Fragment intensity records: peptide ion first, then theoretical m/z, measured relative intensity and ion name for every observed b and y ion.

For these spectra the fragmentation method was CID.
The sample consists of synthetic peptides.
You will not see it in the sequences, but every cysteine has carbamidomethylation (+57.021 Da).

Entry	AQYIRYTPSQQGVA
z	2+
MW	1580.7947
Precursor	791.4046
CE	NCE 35
363.166/2 <b3>
374.203/2 <y4>
502.262/1 <y5>
589.294/2 <y6>
604.807/1 <b10++>
632.352/8 <b5>
668.836/10 <b11++>
686.347/56 <y7>
691.857/4 <y12++>
697.347/21 <b12++>
746.881/100 <b13++>
755.886/3 <y13++>
896.462/71 <b7>
950.458/5 <y9>
1080.547/3 <b9>
1106.559/4 <y10>
1208.606/9 <b10>
1219.643/2 <y11>
1336.664/2 <b11>
1382.706/2 <y12>
END

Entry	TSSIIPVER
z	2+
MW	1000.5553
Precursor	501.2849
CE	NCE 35
175.119/24 <y1>
189.087/19 <b2>
250.645/3 <y4++>
276.119/4 <b3>
304.162/4 <y2>
307.187/4 <y5++>
389.203/33 <b4>
403.230/1 <y3>
407.245/16 <y7++>
450.761/4 <y8++>
613.367/100 <y5>
726.451/18 <y6>
813.483/63 <y7>
827.451/1 <b8>
END

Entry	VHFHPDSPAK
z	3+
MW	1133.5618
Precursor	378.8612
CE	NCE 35
147.113/10 <y1>
192.605/1 <b3++>
218.150/2 <y2>
237.135/55 <b2>
261.135/11 <b4++>
307.661/73 <y6++>
367.174/39 <b6++>
384.203/18 <b3>
402.235/6 <y4>
449.725/100 <y8++>
459.217/15 <b8++>
494.735/42 <b9++>
517.262/3 <y5>
518.254/37 <y9++>
521.262/53 <b4>
614.314/23 <y6>
733.342/2 <b6>
751.373/4 <y7>
END

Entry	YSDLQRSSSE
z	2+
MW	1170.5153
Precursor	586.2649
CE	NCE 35
235.092/37 <y2>
251.103/22 <b2>
322.124/6 <y3>
347.162/1 <y6++>
366.130/48 <b3>
382.190/1 <b6++>
403.704/2 <y7++>
409.157/11 <y4>
425.706/6 <b7++>
461.217/7 <y8++>
469.222/9 <b8++>
479.214/24 <b4>
504.733/10 <y9++>
512.738/22 <b9++>
565.258/78 <y5>
607.272/18 <b5>
693.316/95 <y6>
763.373/52 <b6>
806.400/44 <y7>
850.405/38 <b7>
921.427/100 <y8>
937.437/79 <b8>
1008.459/30 <y9>
1024.469/35 <b9>
END

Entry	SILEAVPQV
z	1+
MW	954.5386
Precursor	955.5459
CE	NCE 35
314.207/8 <b3>
343.198/50 <y3>
442.266/5 <y4>
513.303/2 <y5>
514.287/14 <b5>
613.356/100 <b6>
642.346/1 <y6>
710.408/2 <b7>
755.430/3 <y7>
838.467/13 <b8>
END

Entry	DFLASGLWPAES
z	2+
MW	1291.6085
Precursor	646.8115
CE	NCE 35
235.092/7 <y2>
263.103/5 <b2>
376.187/9 <b3>
403.182/81 <y4>
447.224/12 <b4>
534.256/14 <b5>
589.262/53 <y5>
591.277/23 <b6>
704.361/37 <b7>
759.367/12 <y7>
846.399/16 <y8>
890.441/100 <b8>
917.436/9 <y9>
1058.531/7 <b10>
1187.573/5 <b11>
END

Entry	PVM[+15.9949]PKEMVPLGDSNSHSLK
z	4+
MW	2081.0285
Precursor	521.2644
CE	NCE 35
197.128/3 <b2>
260.197/2 <y2>
286.164/1 <y5++>
343.185/3 <y6++>
344.164/12 <b3>
347.229/3 <y3>
349.681/1 <b6++>
385.532/45 <y11+++>
386.701/19 <y7++>
415.201/4 <b7++>
418.554/2 <y12+++>
441.217/2 <b4>
444.215/4 <y8++>
464.735/18 <b8++>
472.725/18 <y9++>
484.288/5 <y4>
505.249/32 <y14+++>
529.267/5 <y10++>
547.947/1 <y15+++>
569.312/19 <b5>
569.804/12 <b10++>
571.320/7 <y5>
577.794/100 <y11++>
579.276/20 <b16+++>
580.298/8 <y16+++>
598.314/3 <b11++>
608.287/8 <b17+++>
627.328/7 <y12++>
629.310/20 <y17+++>
655.828/13 <b12++>
662.333/12 <y18+++>
685.363/4 <y6>
692.848/4 <y13++>
698.354/3 <b6>
699.344/3 <b13++>
756.365/1 <b14++>
757.369/3 <y14++>
772.395/4 <y7>
829.395/2 <b7>
869.943/2 <y16++>
887.422/2 <y8>
928.463/13 <b8>
944.443/8 <y9>
END

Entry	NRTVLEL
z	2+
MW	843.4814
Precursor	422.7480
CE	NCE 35
132.102/19 <y1>
261.145/13 <y2>
271.151/6 <b2>
292.679/9 <b5++>
357.201/42 <b6++>
365.727/3 <y6++>
372.199/1 <b3>
374.229/12 <y3>
471.267/17 <b4>
574.345/7 <y5>
584.352/47 <b5>
713.394/100 <b6>
END

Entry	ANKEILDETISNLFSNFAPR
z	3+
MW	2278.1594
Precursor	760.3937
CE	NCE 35
272.172/43 <y2>
314.182/1 <b3>
343.209/23 <y3>
419.714/3 <y7++>
443.225/1 <b4>
476.256/1 <y8++>
490.277/11 <y4>
533.277/2 <y9++>
556.309/7 <b5>
564.301/3 <b10++>
576.793/2 <y10++>
604.320/15 <y5>
607.817/4 <b11++>
633.336/3 <y11++>
664.838/17 <b12++>
669.393/8 <b6>
683.859/3 <y12++>
691.352/40 <y6>
721.380/46 <b13++>
784.420/4 <b7>
794.914/15 <b14++>
805.894/3 <y14++>
838.421/66 <y7>
862.436/4 <y15++>
895.452/9 <b16++>
913.463/7 <b8>
951.505/12 <y8>
968.986/34 <b17++>
983.499/3 <y17++>
1004.505/100 <b18++>
1014.510/6 <b9>
1047.547/1 <y18++>
1053.031/2 <b19++>
1065.548/6 <y9>
1127.594/6 <b10>
1152.580/10 <y10>
1214.626/2 <b11>
1328.669/3 <b12>
1441.753/2 <b13>
END